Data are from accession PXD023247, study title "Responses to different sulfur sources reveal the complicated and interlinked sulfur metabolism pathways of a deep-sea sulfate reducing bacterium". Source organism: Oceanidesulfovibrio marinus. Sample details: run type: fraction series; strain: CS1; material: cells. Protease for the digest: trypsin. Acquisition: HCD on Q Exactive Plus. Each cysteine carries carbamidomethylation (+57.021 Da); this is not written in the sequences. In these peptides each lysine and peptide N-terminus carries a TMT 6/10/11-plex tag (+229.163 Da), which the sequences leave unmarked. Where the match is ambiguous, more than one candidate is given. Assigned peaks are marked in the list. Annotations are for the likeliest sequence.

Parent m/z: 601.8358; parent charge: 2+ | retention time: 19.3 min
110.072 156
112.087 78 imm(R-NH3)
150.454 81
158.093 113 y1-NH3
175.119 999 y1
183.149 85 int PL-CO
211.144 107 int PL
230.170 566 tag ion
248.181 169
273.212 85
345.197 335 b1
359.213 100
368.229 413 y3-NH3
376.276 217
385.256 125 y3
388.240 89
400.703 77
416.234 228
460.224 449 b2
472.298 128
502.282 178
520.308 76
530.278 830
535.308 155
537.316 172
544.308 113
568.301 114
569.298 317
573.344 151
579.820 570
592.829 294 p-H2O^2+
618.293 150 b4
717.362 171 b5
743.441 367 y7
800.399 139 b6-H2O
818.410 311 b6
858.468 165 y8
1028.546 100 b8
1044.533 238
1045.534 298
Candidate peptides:
- DDGTVTPLR - confident
Formula: C48[13C]4H88N13[15N]O18
Monoisotopic mass: 1201.6506 Da
Precursor mass error: +5.4 ppm
Matched intensity: 52%
Backbone bonds with an ion: 6 of 8
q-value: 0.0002
Organism: Oceanidesulfovibrio marinus